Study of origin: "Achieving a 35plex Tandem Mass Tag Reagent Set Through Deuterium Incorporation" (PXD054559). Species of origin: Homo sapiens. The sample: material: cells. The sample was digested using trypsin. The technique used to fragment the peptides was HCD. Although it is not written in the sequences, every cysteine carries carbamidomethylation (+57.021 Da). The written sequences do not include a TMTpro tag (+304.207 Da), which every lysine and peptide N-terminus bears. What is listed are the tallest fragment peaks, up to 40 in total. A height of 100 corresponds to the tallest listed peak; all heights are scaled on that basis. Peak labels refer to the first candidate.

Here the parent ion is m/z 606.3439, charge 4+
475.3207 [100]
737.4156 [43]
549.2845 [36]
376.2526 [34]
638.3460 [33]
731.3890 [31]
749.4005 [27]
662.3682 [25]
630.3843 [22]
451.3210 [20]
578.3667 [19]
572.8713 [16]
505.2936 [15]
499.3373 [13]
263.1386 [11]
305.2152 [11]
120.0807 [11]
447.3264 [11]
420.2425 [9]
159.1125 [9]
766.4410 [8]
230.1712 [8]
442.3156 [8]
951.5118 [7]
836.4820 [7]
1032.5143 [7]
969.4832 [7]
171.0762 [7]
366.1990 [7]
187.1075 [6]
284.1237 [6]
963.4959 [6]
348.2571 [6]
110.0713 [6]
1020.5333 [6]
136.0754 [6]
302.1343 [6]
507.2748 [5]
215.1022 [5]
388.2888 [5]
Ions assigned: 451.3210 (y1+ +K) | 442.3156 (y2++ +K) | 499.3373 (y3++ +N) | 572.8713 (y4++ +F) | 630.3843 (y5++ +D) | 420.2425 (b1+ +D) | 549.2845 (b2+ +E) | 662.3682 (b3+ +I) | 749.4005 (b4+ +S) | 963.4959 (b6+ +VD) | 731.3890 (b4-H2O+) | 1032.5143 (b7-H2O+) | 284.1237 (internal SVD-H2O) | 302.1343 (internal SVD) | 120.0807 (immonium F) | 305.2152 (tag ion)
Plausible peptides: {"DEISVDSLDFNKK": "99%"}
Mods: only the fixed ones; Formula: C89[13C]21H179N19[15N]6O34; Monoisotopic mass: 2421.3573 Da; Precursor mass error: -4.5 ppm; Bonds covered: 10 of 12; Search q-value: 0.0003; Observed mass: 2421.346 Da